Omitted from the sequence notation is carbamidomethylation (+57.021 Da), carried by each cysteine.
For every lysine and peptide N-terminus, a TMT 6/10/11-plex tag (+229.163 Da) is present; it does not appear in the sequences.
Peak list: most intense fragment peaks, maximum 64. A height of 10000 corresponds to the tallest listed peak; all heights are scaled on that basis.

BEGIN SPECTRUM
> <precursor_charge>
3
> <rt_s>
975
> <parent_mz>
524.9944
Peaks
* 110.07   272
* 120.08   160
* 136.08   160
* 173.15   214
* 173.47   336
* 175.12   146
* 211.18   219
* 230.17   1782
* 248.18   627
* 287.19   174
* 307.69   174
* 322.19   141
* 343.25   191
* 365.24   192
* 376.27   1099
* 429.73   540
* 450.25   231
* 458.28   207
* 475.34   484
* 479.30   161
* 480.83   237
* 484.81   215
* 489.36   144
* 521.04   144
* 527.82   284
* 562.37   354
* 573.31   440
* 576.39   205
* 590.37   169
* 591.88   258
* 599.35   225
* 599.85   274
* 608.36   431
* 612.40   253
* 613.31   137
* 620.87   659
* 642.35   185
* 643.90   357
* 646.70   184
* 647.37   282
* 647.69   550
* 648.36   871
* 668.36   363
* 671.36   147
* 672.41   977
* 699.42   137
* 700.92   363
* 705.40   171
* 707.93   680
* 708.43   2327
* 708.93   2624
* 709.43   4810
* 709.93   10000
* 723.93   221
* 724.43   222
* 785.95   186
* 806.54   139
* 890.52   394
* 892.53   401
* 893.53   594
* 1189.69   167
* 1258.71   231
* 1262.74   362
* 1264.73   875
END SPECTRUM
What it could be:
1. GYYGGLKK (0.90)
Modified residues: only the fixed ones; Molecular formula: C66[13C]12H124N13[15N]3O17; Monoisotopic mass: 1571.9644 Da; Mass error: -1.9 ppm; Bond coverage: 4 of 7; Taxon: Chaetomium thermophilum; Observed mass: 1571.961 Da; Residues the ladder does not order: G4-K7
Identified fragments:
intact tag: 230.17
y1: 376.27
y7++: 643.90
y6++: 562.37
y5++: 480.83
b2: 450.25
b7++: 599.35
b1: 287.19
Imm-Y: 136.08
b3: 613.31

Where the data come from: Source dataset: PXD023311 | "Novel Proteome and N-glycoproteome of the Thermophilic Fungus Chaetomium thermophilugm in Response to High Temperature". Source species: Thermochaetoides thermophila. The sample: strain: CGMCC 3.17990; material: mycelium; medium: CCM medium; time: 3 days growth; temperature: 30, 50 and 55 °C mixed in one TMT set; fraction: 12. Digestion was done with trypsin. Fragmentation: HCD; instrument: Q Exactive Plus.